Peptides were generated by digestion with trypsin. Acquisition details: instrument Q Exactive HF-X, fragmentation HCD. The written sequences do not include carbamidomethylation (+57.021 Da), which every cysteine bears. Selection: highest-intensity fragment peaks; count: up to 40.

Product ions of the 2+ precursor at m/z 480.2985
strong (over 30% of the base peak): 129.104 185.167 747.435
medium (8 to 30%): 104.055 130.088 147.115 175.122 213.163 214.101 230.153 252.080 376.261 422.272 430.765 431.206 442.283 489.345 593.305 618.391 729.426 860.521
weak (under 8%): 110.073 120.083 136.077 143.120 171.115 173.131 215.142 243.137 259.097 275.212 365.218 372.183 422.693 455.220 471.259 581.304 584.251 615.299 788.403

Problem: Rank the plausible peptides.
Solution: VIEELTKK, 99%

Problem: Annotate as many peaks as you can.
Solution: 147.115 [y1]; 275.212 [y2]; 376.261 [y3]; 489.345 [y4]; 618.391 [y5]; 747.435 [y6]; 860.521 [y7]; 430.765 [y7^2+]; 213.163 [b2]; 129.104 [y1-18]; 130.088 [y1-17]; 729.426 [y6-18]; 365.218 [y6-18^2+]; 185.167 [a2]; 215.142 [int. LT]; 230.153 [int. TK]; 243.137 [int. IE]; 259.097 [int. EE]; 372.183 [int. IEE]

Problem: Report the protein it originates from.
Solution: DEAD-box ATP-dependent RNA helicase CshA (cshA, A0AAW8RAM1, Carnobacterium divergens), residues 358 to 365.

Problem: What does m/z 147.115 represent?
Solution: The ion observed at m/z 147.115 is y1. It represents the last residue (K), charge 1+.

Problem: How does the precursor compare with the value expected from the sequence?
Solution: Against the calculated m/z of 480.2922, the error is +13.1 ppm.

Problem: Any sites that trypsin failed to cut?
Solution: The number of missed sites is 1: after K7.